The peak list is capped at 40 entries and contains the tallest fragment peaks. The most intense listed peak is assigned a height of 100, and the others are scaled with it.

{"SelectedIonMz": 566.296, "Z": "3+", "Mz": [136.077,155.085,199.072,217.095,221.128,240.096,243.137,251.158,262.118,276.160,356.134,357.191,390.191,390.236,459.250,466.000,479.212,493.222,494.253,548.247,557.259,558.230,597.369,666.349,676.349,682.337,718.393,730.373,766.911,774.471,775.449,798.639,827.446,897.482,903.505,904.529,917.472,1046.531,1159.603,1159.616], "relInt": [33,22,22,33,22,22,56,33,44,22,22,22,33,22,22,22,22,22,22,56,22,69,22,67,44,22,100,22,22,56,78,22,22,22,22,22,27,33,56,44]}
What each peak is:
imm Y 136.077
b2 262.118
y8++ 459.250
y5 548.247
y6 676.349
y12++ 718.393
y8 917.472
y9 1046.531
y10 1159.616
Call: FNYIIEQIKGPSC(+57.02)K (0.90)
Mods: carbamidomethylation on C13
Chemical formula: C77H121N19O22S
Monoisotopic mass: 1695.8654 Da
Intensity explained: 29%
Bonds covered: 6 of 13
Observed mass: 1695.866 Da
Order not fixed by the main ion series: F1-N2, Y3-I4, Q7-I8, G10-K14

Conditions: Organism: Sus scrofa domesticus. Experimental condition: material: spermatozoa. The proteins underwent trypsin digestion. MS instrument: TripleTOF 5600.